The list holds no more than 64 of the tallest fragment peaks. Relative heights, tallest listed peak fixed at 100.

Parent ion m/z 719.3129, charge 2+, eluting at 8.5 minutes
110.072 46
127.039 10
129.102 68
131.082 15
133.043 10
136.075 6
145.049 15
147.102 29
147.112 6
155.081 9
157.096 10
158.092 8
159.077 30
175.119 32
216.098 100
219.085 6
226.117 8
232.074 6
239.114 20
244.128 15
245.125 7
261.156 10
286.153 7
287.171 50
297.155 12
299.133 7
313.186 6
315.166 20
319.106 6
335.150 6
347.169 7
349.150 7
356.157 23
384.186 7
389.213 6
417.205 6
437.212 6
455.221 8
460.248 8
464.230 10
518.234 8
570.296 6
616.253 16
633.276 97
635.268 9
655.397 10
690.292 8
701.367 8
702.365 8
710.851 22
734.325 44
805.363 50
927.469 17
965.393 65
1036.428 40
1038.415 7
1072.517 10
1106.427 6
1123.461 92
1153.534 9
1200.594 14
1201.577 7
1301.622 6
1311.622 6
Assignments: 175.119 is y1 | 335.150 is y2 | 734.325 is y6 | 965.393 is y8 | 1036.428 is y9 | 1123.461 is y10 | 159.077 is b2 | 216.098 is b3 | 315.166 is b4 | 158.092 is y1-17 | 616.253 is y5-17 | 1106.427 is y10-17 | 297.155 is b4-18 | 384.186 is b5-18 | 455.221 is b6-18 | 131.082 is a2 | 287.171 is a4 | 129.102 is internal GV-28 | 157.096 is internal GV | 226.117 is internal GVS-18 | 232.074 is internal AC(cam) | 244.128 is internal GVS | 299.133 is internal PSN | 319.106 is internal SAC(cam) | 133.043 is Imm-C(cam)
Best hit: SAGVSAC(cam)ATPSNC(cam)R
Confidence: confident
Not ruled out: -
Formula: C54H92N20O22S2; Calculated mass: 1436.6136 Da; Intensity explained: 55%; Cleavages seen: 8 of 13; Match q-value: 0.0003; Precursor neutral mass: 1436.611 Da; Specificity: one end was not made by the enzyme; Residues whose order the peaks leave open: S1-A2, C7-A8, T9-N12

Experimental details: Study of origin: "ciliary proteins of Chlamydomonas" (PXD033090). Source species: Chlamydomonas reinhardtii. Sample conditions: strain: 21gr (CC-1690, mt+); genotype: wild type; material: cilia. The proteins were cleaved with trypsin. Mass spectrometer: Q Exactive HF. Fragmentation method: HCD.